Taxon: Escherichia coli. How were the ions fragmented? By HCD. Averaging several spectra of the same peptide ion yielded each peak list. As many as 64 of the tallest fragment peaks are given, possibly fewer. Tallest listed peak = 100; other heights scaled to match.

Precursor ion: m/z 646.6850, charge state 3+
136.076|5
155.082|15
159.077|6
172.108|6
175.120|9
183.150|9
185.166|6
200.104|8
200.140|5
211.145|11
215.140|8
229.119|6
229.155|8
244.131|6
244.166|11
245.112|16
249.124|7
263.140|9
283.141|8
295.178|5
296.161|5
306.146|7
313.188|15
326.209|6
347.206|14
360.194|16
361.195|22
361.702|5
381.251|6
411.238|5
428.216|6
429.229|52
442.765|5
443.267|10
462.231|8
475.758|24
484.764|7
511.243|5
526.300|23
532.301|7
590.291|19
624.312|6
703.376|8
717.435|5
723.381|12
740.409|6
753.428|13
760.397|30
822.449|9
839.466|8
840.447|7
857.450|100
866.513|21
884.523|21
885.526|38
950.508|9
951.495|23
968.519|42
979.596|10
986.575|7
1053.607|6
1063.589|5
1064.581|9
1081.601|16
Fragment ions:
y1 +R 175.120
y3 +TA 347.206
y4 +D 462.231
y5 +Q 590.291
y6 +I 703.376
y7 +G 760.397
y8 +P 857.450
y8++ 429.229
b7 740.409
b9 +VE 968.519
b9++ 484.764
b10 +L 1081.601
b6-NH3 624.312
b7-NH3 723.381
b7-H2O++ 361.702
b8-NH3 822.449
b8-H2O++ 411.238
b9-H2O 950.508
b9-NH3 951.495
b9-H2O++ 475.758
b10-H2O 1063.589
b10-NH3 1064.581
b10-H2O++ 532.301
a10 1053.607
int(PG) 155.082
int(LP-CO) 183.150
int(LP) 211.145
int(VE) 229.119
int(LPGI) 381.251
What it could be:
#1 QGADRIVVELPGIQDTAR [0.99]
Modified residues: none; Monoisotopic mass: 1937.0330 Da; Matched intensity: 57%; Residues whose order the peaks leave open: Q1-V7, V8-E9, T16-A17